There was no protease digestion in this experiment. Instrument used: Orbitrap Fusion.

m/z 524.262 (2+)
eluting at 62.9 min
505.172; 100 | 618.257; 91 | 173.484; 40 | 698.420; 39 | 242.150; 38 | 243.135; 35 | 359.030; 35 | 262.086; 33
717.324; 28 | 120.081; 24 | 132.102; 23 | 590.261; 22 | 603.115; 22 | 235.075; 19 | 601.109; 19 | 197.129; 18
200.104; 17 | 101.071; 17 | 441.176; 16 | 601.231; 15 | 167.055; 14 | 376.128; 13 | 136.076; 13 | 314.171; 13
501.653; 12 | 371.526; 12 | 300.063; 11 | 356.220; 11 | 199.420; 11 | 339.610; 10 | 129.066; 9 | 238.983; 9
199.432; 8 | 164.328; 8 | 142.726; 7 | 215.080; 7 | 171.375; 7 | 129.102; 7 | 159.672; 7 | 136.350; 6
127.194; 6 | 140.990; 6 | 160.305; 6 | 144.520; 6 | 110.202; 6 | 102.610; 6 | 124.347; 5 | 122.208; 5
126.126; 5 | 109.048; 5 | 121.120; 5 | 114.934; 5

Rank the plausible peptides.
NM[Oxidation]NEIVAQI [99%]

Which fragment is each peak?
y1+ = 132.102, b2+ = 262.086, b3+ = 376.128, b4+ = 505.172, b5+ = 618.257, b6+ = 717.324, y2-H2O+ = 242.150, y2-NH3+ = 243.135, y3-NH3+ = 314.171, b4-CH4SO+ = 441.176, b5-NH3+ = 601.231, a5+ = 590.261, Imm-Q = 101.071

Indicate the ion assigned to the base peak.
Peak at m/z 505.172, assigned b4+: the first 4 residues (NMNE), charge 1+.

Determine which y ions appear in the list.
y1.

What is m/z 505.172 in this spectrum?
m/z: 505.172 | Ion: b4+ | Description: the first 4 residues (NMNE), charge 1+